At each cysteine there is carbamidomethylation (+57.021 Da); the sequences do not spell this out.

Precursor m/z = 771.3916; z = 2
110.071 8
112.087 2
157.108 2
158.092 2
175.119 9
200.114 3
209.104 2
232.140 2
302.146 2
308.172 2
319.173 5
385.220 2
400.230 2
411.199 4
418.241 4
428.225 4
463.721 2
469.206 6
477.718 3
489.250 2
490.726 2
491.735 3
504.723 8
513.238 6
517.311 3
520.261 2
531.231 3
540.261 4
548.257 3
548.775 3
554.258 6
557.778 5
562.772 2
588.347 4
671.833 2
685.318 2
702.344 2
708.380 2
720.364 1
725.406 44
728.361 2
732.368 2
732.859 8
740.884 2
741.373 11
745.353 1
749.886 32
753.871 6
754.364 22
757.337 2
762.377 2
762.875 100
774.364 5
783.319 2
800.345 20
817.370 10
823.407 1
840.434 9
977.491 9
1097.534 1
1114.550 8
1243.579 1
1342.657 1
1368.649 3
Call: (carb)-RVEHHDHAVVSGR
Match confidence: 99%
Mods: carbamylation on the N-terminus; Molecular formula: C63H100N26O20; Precursor error: +5.1 ppm; Share of listed intensity explained: 73%; Bonds covered: 11 of 12; Protein's organism: Homo sapiens; Stretches of unproven order: V2-E3
Peak labels: 762.875 (parent-17^2); 725.406 (y7); 800.345 (b6-17); 817.370 (b6); 840.434 (y8); 977.491 (y9); 175.119 (y1); 504.723 (b8-17^2); 1114.550 (y10); 110.071 (immonium H); 554.258 (b9-17^2); 469.206 (b7-17^2); 513.238 (b8^2); 557.778 (y10^2); 319.173 (y3); 411.199 (b3-17); 428.225 (b3); 588.347 (y6); 418.241 (y4); 477.718 (b7^2); 548.257 (b4-17); 200.114 (b1); 517.311 (y5); 548.775 (y10-18^2); 671.833 (y12^2); 562.772 (b9^2); 112.087 (immonium R-17); 685.318 (b5-17); 708.380 (y7-17); 232.140 (y2); 762.377 (parent-18^2); 209.104 (HA internal); 702.344 (b5); 158.092 (y1-17); 400.230 (a3); 308.172 (HAV internal); 302.146 (y3-17); 489.250 (y9^2); 157.108 (y1-18); 823.407 (y8-17); 1342.657 (y12); 1097.534 (y10-17)

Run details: The sample is from Homo sapiens. Recorded for this sample: clinical group: histologically normal; time: adult; material: esophagus; extract: basic reversed-phase peptide fractionation; method: basic reversed-phase fractionation, LTQ Orbitrap Velos; fraction: 09. Digestion of the proteins employed trypsin. Fragmentation was done with HCD.